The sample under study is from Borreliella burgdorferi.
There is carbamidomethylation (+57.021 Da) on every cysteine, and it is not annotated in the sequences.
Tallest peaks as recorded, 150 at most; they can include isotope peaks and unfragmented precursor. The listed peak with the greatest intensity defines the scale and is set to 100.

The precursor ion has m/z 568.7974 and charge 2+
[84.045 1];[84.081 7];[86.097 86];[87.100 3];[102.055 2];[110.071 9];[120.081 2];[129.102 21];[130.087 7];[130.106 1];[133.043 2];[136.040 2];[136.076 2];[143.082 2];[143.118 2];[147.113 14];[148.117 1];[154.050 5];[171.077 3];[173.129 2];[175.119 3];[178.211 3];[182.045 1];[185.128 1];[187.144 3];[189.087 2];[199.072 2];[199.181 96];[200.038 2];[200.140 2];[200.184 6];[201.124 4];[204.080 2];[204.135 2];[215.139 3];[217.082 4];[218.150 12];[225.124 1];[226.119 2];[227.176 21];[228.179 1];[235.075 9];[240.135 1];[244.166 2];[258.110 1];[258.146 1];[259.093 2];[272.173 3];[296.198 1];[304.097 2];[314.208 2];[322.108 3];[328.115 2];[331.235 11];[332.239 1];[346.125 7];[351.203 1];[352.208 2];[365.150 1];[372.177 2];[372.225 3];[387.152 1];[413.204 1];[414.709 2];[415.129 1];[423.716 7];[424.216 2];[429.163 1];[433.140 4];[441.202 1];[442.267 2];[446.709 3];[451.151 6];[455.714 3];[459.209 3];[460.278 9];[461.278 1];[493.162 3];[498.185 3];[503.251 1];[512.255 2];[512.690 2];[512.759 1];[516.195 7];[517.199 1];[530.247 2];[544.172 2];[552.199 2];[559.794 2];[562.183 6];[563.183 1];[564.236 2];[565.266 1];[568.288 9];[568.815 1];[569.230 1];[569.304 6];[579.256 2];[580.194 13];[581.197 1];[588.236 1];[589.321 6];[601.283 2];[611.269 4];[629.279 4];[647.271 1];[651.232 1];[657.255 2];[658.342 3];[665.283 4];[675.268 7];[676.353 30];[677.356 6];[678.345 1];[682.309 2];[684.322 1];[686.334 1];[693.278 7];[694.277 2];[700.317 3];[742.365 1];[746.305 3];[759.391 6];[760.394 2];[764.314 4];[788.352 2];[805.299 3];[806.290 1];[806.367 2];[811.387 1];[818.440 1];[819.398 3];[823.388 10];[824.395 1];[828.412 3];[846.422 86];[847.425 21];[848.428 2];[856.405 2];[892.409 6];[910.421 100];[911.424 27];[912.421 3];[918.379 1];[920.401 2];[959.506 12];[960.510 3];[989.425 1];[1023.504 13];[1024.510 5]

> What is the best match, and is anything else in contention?
IISM[+15.9949]SEEIAK
Probability: 99%

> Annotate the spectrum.
84.05	immonium E-18
84.08	immonium K-17
86.10	immonium L/I
87.10	immonium L/I+i
102.06	immonium E
129.10	y1-18
130.09	y1-17
130.11	y1-18+i
147.11	y1
148.12	y1+i
185.13	internal-IA
189.09	internal-SE-28
199.07	internal-SE-18
199.18	a2
200.14	y2-18
200.18	a2+i
201.12	y2-17
217.08	internal-SE
218.15	y2
227.18	b2
228.18	b2+i
235.08	internal-SM[+15.9949]
259.09	internal-EE
296.20	b3-18
304.10	internal-SM[+15.9949]S-18
314.21	b3
322.11	internal-SM[+15.9949]S
328.12	internal-SEE-18
331.24	y3
332.24	y3+i
346.13	internal-SEE
372.18	internal-EEI
423.72	y8-64^2
424.22	y8-64^2+i
442.27	y4-18
446.71	y8-18^2
451.15	internal-SM[+15.9949]SE
455.71	y8^2
459.21	internal-SEEI
460.28	y4
461.28	y4+i
493.16	internal-M[+15.9949]SEE
503.25	y9-18^2
512.26	y9^2
512.76	y9^2+i
559.79	p-18^2
589.32	y5
658.34	y6-18
676.35	y6
677.36	y6+i
742.37	b7-64
759.39	y7-64
760.39	y7-64+i
788.35	b7-18
806.37	b7
823.39	y7
824.40	y7+i
846.42	y8-64
847.43	y8-64+i
848.43	y8-64+2i
892.41	y8-18
910.42	y8
911.42	y8+i
912.42	y8+2i
959.51	y9-64
960.51	y9-64+i
1023.50	y9
1024.51	y9+i

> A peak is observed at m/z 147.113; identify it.
m/z 147.113: y1, the last residue (K), charge 1+.

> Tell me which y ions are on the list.
y1, y2, y3, y4, y5, y6, y7, y8 and y9.

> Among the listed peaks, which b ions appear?
b2, b3 and b7.

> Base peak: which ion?
The peak at m/z 910.421 comes from y8, that is, the last 8 residues (SMSEEIAK), charge 1+.